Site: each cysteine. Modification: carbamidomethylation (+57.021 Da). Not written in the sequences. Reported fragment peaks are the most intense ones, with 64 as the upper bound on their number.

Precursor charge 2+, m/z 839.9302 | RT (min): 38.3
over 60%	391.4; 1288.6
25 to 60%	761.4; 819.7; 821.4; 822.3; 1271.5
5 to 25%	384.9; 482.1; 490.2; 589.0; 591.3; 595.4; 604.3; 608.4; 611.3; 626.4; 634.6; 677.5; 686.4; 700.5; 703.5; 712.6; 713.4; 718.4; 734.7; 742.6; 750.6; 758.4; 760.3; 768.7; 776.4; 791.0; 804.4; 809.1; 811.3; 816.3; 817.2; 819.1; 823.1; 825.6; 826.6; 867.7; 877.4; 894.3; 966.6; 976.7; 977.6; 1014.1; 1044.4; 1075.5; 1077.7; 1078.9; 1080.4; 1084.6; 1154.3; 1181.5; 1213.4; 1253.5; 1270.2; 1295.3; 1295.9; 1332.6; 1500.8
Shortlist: {"AALQNTNFGSANVPFK": "99%"}
Calculated monoisotopic mass: 1677.8475 Da
Precursor mass error: -1.0 ppm
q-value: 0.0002
Annotation:
391.4	y3
490.2	y4
604.3	y5
966.6	y9
1080.4	y10
1181.5	y11
591.3	y11^2+
712.6	y13^2+
804.4	y15^2+
1075.5	b11
1288.6	b13
703.5	y13-H2O^2+
1271.5	b13-NH3

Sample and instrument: Organism: Verticillium longisporum. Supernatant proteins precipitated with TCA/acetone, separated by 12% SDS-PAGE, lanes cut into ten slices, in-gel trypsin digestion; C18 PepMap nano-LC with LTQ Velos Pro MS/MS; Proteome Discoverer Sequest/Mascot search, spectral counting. The sample: strain: Vl43; material: culture supernatant (exoproteome); medium: simulated xylem medium; time: 4 days in test medium after 4 days pre-culture. Digestion was done with trypsin. Run on LTQ Orbitrap Velos, fragmented with CID. Low-resolution MS/MS; allow 0.5 m/z on fragment masses.